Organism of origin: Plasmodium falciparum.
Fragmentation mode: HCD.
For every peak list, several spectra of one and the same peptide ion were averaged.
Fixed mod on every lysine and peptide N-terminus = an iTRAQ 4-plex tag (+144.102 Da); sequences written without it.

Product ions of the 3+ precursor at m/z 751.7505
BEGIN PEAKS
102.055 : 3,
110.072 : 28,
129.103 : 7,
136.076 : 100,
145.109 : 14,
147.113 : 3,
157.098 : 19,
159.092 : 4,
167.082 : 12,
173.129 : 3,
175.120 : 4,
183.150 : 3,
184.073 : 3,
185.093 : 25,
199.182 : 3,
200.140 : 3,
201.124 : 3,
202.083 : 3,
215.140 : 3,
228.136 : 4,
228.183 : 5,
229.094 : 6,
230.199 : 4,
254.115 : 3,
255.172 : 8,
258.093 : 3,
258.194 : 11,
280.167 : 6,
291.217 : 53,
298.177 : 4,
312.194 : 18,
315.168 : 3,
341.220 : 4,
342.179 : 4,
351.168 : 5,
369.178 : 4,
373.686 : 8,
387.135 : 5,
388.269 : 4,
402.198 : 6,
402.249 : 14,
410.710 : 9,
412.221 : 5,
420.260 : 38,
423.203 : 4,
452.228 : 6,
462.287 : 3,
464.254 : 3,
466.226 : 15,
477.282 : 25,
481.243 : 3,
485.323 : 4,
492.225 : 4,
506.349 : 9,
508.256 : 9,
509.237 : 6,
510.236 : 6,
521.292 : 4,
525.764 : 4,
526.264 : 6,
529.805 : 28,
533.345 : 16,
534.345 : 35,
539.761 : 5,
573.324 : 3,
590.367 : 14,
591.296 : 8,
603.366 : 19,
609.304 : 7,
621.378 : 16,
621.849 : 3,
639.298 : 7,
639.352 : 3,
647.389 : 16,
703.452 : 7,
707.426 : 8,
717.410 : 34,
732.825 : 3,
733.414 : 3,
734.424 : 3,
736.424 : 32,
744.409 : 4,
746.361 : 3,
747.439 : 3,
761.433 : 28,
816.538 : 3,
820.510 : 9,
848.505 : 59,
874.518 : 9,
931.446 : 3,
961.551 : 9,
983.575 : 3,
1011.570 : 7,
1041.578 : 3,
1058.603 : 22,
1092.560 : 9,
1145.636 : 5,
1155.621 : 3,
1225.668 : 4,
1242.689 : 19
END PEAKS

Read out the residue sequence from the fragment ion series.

A precursor at m/z 751.7505 with charge 3+ means a neutral mass of 2252.230 Da.

y ladder (C-terminus first), start = water + proton (19.018):
y1 291.217: +272.199 = K(+144.10)
y2 420.260: +129.043 = E
y3 533.345: +113.085 = L/I
y4 647.389: +114.044 = N
y5 761.433: +114.044 = N
y6 874.518: +113.085 = L/I
y7 961.551: +87.033 = S
y8 1058.603: +97.052 = P
y9 1145.636: +87.033 = S
y10 1242.689: +97.053 = P
Last y -> MH+ (whole peptide): 1010.55 = an unassigned stretch

Take a proton (1.007) as the start and read the b series from the N-terminus:
b1 258.194: +257.187 = L/I with the terminal +144.10
b3 534.345: +276.151 = a gap (could be L/I + Y, in either order)
b4 621.378: +87.033 = S
b6 848.505: +227.127 = a gap (could be A + R, or L/I + N, or Q + V, in either order)
b7 1011.570: +163.065 = Y

These steps get as far as L[gap 276.151]S[gap 227.127]YPSPSLNNLEK, leaving the gaps open. Leu and Ile weigh the same, so both are written L.

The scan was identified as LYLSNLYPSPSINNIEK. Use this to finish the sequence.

YL accounts for the 276.151 gap (calc. 276.147).
NL accounts for the 227.127 gap (calc. 227.127).
Peptide mass: 2252.230 Da (calculated).

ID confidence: 0.99
Assigned peaks: 136.076: immonium Y | 848.505: b6 | 291.217: y1 | 420.260: y2 | 534.345: b3 | 717.410: b5-H2O | 761.433: y5 | 529.805: y8++ | 185.093: int(PS) | 1058.603: y8 | 1242.689: y10 | 157.098: int(PS-CO) | 603.366: b4-H2O | 533.345: y3 | 647.389: y4 | 621.378: b4 | 402.249: y2-H2O | 145.109: intact tag | 167.082: int(PS-H2O) | 258.194: b1 | 820.510: a6 | 961.551: y7 | 506.349: a3 | 874.518: y6 | 1011.570: b7 | 280.167: int(PSI-H2O) | 229.094: int(NN) | 526.264: int(PSINN) | 1145.636: y9 | 412.221: int(PSIN) | 521.292: y8-NH3++ | 342.179: int(INN) | 744.409: y5-NH3 | 230.199: a1 | 1225.668: y10-NH3 | 369.178: int(PSPS) | 228.136: int(NL) | 298.177: int(PSI) | 201.124: int(LS) | 621.849: y10++ | 202.083: int(SN) | 639.352: int(PSINNI) | 200.140: int(NL-CO) | 102.055: immonium E | 983.575: a7 | 184.073: int(SN-H2O) | 573.324: y9++ | 173.129: int(LS-CO) | 1041.578: y8-NH3 | 315.168: int(LSN)